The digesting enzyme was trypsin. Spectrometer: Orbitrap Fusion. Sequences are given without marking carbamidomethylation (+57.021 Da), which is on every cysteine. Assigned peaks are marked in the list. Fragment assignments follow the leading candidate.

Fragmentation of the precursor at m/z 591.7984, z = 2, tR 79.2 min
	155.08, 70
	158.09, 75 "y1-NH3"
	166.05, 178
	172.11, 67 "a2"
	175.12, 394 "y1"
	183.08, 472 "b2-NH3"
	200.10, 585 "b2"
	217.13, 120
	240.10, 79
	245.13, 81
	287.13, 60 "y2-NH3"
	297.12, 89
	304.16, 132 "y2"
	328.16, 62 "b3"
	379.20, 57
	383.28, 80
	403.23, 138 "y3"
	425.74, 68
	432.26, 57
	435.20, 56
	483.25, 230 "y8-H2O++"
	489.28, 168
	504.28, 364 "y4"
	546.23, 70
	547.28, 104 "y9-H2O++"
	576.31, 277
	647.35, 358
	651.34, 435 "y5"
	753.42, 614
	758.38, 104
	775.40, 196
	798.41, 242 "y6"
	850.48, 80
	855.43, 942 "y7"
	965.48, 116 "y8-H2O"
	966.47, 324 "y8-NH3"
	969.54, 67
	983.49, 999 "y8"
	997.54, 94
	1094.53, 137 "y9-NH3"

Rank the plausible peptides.
AQQGFFTVER
Probability: 99%
Apparently also in the isolation window: ILRPASDPFQASGGLSR [z=3] - 383.28 = b3, 432.26 = y4, 489.28 = y5, 576.31 = y6, 647.35 = y7, 753.42 = b7, 775.40 = y8, 850.48 = b8, 997.54 = b9